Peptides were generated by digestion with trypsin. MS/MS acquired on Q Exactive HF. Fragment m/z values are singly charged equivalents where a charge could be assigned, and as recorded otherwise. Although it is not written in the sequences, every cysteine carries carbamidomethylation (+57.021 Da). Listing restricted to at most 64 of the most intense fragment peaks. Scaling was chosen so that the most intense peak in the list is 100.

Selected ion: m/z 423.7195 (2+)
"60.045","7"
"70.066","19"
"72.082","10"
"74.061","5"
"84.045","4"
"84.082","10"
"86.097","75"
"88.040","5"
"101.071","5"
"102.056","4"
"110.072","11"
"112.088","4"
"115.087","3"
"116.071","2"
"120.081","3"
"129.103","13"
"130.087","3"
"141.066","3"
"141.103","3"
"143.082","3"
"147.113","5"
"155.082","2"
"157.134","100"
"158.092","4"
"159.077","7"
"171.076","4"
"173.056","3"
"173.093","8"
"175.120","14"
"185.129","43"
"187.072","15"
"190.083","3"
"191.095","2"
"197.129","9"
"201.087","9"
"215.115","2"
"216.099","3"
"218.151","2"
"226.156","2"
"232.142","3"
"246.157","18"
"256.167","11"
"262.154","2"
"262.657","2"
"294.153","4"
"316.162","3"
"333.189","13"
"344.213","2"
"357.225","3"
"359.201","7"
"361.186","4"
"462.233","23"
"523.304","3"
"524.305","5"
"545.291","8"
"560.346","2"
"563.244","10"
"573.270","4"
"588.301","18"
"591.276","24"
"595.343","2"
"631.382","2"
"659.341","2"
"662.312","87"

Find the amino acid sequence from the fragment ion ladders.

For the precursor at m/z 423.7195 in charge state 2+, the neutral mass is 845.424 Da.

y ladder, read from the C-terminal end, beginning with water plus a proton (19.018):
y1 175.120: +156.102 = R
y2 232.142: +57.022 = G
y3 333.189: +101.047 = T
y4 462.233: +129.044 = E
y5 591.276: +129.043 = E
y6 662.312: +71.036 = A
MH+ minus the last y ion: 184.12 = a gap that may be A + L/I (this step gives no order)

b series from the N-terminal end, starting value H+ (1.007):
b2 185.129: +184.122 = a gap that may be A + L/I (this step gives no order)
b3 256.167: +71.038 = A

Sequence with mass gaps: [gap 184.122]AEETGR.

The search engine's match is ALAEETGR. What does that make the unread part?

184.122 = AL (calculated 184.121)
Peptide mass: 845.424 Da (calculated).

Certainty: 99%
Peak annotations: imm(T) = 74.06 | imm(E-H2O) = 84.05 | imm(L/I) = 86.10 | imm(E) = 102.06 | imm(R-NH3) = 112.09 | internal TG-H2O = 141.07 | a2 = 157.13 | y1-NH3 = 158.09 | internal TG = 159.08 | internal AE-CO = 173.09 | y1 = 175.12 | b2 = 185.13 | internal AE = 201.09 | y2-NH3 = 215.12 | y2 = 232.14 | b3 = 256.17 | y3-NH3 = 316.16 | y3 = 333.19 | y4 = 462.23 | y5-H2O = 573.27 | y5 = 591.28 | y6 = 662.31